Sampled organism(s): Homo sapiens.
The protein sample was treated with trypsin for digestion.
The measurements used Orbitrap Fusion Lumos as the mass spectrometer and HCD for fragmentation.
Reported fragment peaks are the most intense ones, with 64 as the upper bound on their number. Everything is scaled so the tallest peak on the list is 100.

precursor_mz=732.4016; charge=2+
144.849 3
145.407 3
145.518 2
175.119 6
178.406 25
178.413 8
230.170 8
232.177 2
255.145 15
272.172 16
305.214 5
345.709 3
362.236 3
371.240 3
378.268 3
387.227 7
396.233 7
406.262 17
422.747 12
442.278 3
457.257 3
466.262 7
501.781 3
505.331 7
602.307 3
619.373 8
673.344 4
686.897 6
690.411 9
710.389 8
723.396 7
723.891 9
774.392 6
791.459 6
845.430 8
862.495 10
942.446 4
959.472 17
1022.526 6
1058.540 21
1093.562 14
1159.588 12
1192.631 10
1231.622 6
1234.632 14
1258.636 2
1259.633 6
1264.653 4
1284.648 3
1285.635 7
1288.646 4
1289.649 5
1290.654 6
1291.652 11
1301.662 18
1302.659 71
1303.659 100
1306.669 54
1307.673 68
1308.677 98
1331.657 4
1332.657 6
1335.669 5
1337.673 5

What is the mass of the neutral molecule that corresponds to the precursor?
1462.789 Da, where the mass equals 2 times (m/z − 1.00728).

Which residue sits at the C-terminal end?
Residue: arginine (R).

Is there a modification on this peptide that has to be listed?
Yes, it bears a TMTpro tag on the N-terminus and carbamidomethylation on C7.

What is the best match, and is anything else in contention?
(tmtpro)-TVNATAC(cam)AVPR
Reliability: 99%
Not ruled out: nothing close

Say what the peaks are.
175.119 y1+; 272.172 y2+; 371.240 y3+; 442.278 y4+; 602.307 y5+; 673.344 y6+; 774.392 y7+; 845.430 y8+; 959.472 y9+; 1058.540 y10+; 406.262 b1+; 505.331 b2+; 619.373 b3+; 690.411 b4+; 791.459 b5+; 862.495 b6+; 1022.526 b7+; 1093.562 b8+; 1192.631 b9+; 255.145 y2-NH3+; 942.446 y9-NH3+; 378.268 a1+; 723.396 parent-H2O++; 723.891 parent-NH3++; 305.214 whole tag

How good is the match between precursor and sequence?
The mass error is 0.0 ppm, as the calculated m/z is 732.4016.

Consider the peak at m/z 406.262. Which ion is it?
The ion observed at m/z 406.262 is b1+. It represents the first residue (T), charge 1+.